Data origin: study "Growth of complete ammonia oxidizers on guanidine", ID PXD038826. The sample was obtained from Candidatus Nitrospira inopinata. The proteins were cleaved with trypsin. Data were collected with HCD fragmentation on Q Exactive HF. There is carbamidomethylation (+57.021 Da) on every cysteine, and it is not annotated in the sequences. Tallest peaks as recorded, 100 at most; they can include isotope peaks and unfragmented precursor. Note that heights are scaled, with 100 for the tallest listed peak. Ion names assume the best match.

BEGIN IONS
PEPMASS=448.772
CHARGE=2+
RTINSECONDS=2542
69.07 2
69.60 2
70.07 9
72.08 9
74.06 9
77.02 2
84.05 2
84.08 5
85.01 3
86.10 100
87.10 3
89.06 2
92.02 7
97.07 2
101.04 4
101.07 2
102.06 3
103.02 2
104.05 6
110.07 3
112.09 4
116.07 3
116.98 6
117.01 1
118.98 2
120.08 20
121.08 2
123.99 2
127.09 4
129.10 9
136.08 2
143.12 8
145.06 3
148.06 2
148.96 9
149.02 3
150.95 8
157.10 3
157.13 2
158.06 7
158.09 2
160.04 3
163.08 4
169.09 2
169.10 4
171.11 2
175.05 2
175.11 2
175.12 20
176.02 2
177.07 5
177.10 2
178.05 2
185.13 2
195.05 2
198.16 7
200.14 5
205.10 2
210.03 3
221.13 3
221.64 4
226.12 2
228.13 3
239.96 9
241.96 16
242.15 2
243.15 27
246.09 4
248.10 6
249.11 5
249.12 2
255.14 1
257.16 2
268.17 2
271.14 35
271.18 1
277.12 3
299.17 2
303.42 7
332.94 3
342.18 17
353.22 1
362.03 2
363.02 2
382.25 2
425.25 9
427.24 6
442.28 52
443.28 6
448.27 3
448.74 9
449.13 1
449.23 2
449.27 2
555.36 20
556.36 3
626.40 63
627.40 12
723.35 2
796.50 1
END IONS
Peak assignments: [(175.12, "y1 +R"), (442.28, "y4 +PAV"), (221.64, "y4^2+"), (555.36, "y5 +L"), (626.40, "y6 +A"), (796.50, "y8 +GI"), (101.04, "b1 +(+43.01)-G"), (158.06, "b2 +G"), (271.14, "b3 +I"), (342.18, "b4 +A"), (158.09, "y1-NH3"), (257.16, "y2-NH3"), (425.25, "y4-NH3"), (243.15, "a3"), (143.12, "int(GI-CO)"), (157.13, "int(IA-CO)"), (169.10, "int(PA)"), (171.11, "int(GI)"), (185.13, "int(IA)"), (242.15, "int(GIA)"), (268.17, "int(PAV)"), (353.22, "int(ALPA)"), (70.07, "Imm-P"), (72.08, "Imm-V"), (86.10, "Imm-L/I"), (112.09, "Imm-R-NH3"), (87.10, "Imm-L/I isotope"), (443.28, "y4 isotope"), (556.36, "y5 isotope"), (627.40, "y6 isotope")]
Peptide candidates:
1) (+43.01)-GGIALPAVR | high, 90%
PTMs: carbamylation on the N-terminus
Monoisotopic mass: 895.5240 Da
Matched intensity: 62%
Bond coverage: 6 of 8
Species: Candidatus Nitrospira
Order not shown by the fragments: P6-V8